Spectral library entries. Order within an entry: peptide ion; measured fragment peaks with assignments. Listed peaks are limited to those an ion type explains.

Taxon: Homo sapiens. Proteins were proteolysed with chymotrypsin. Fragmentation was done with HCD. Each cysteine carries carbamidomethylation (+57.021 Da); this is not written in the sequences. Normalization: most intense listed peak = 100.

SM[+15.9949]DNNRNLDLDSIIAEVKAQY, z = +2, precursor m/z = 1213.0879
509.273	37	y4
608.341	20	y5
687.293	11	b12-H2O++
696.298	13	b12++
737.384	11	y6
743.834	11	b13-H2O++
752.840	8	b13++
808.421	16	y7
909.421	11	b16++
921.505	9	y8
1012.445	9	b9-CH4SO
1038.542	11	y18++
1049.517	11	b19-H2O++
1058.522	33	b19++
1076.442	20	b9
1121.620	14	y10
1122.550	33	b20++
1181.088	100	p-CH4SO++
1204.084	8	p-H2O++
1204.581	25	p-NH3++
1304.554	21	b11
1349.732	11	y12
1504.670	19	b13
1553.756	8	b14-CH4SO
1617.755	18	b14
1688.790	8	b15
1689.794	10	b15 13C
1753.835	8	b16-CH4SO
1817.831	19	b16
1852.903	9	b17-CH4SO
1916.900	16	b17
Match confidence: 0.99

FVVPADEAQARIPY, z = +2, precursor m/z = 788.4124
136.076	13	imm. Y
141.103	4	internal-PA-CO
169.098	6	internal-PA
182.082	10	y1
219.150	34	a2
247.145	66	b2
279.135	35	y2
284.125	9	internal-PAD
346.214	7	b3
413.168	5	internal-PADE
548.321	5	y4
612.263	4	internal-PADEAQ
615.811	44	y11++
619.358	9	y5
665.346	11	y12++
747.417	8	y6
818.454	13	y7
947.497	14	y8
1062.525	18	y9
1133.562	13	y10
1184.609	4	b11
1230.615	100	y11
1269.697	4	a12
1297.692	6	b12
1329.683	9	y12
Match confidence: 0.99

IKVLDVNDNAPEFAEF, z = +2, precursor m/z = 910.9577
166.087	28	y1
173.092	11	internal-AE-CO
199.108	11	internal-PE-CO
201.087	32	internal-AE
219.113	16	internal-FA
227.103	47	internal-PE
242.187	10	b2
277.119	98	y2-H2O
295.130	13	y2
341.256	13	b3
348.156	24	y3-H2O
374.172	33	internal-PEF
415.159	11	internal-NDNA
445.210	24	internal-APEF
569.367	12	b5
574.252	38	internal-PEFAE
654.845	16	b12++
668.436	18	b6
739.332	63	y6
897.507	12	b8
1011.550	12	b9
1065.562	22	b10-NH3
1082.587	100	b10
1291.656	10	b12-NH3
1308.683	49	b12
1455.751	20	b13
1526.787	22	b14
Match confidence: 0.99